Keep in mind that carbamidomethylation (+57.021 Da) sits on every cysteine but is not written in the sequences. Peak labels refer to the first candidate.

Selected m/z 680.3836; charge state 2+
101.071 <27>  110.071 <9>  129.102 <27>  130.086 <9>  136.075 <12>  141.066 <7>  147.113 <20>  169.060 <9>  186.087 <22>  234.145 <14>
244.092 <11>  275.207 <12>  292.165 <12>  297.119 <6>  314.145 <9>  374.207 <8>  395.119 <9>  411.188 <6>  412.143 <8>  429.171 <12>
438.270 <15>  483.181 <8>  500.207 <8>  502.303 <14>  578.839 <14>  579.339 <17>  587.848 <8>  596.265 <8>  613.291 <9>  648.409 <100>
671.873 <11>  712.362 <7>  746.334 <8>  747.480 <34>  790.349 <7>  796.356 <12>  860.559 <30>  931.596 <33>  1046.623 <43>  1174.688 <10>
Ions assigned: 147.113: y1 +K, 275.207: y2 +K, 438.270: y3 +Y, 648.409: y5 +PI, 747.480: y6 +V, 860.559: y7 +L, 931.596: y8 +A, 1046.623: y9 +D, 1174.688: y10 +Q, 587.848: y10(2+), 186.087: b2 +AN, 314.145: b3 +Q, 429.171: b4 +D, 500.207: b5 +A, 613.291: b6 +L, 712.362: b7 +V, 129.102: y1-18, 130.086: y1-17, 578.839: y10-18(2+), 169.060: b2-17, 297.119: b3-17, 412.143: b4-17, 483.181: b5-17, 596.265: b6-17, 671.873: prec-17(2+), 244.092: QD internal, 292.165: YK internal, 374.207: PIY internal, 502.303: PIYK internal, 101.071: imm. Q, 136.075: imm. Y, 579.339: y10-18(2+)+i
Top candidate: ANQDALVPIYKK, probability 99%
Elemental formula: C62H102N16O18
Calculated mass: 1358.7558 Da
Mass error: -2.3 ppm
Share of listed intensity explained: 89%
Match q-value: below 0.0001
From protein: OmpH family outer membrane protein (DWX27_18275, A0AAQ0RRN4)
Location: 110-121
Organism: Bacteroides intestinalis
Precursor neutral mass: 1358.753 Da

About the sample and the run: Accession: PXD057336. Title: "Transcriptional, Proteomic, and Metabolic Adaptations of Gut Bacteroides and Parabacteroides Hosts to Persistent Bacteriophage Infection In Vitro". The proteins had been digested by trypsin. Measured on Orbitrap Exploris 480 (HCD).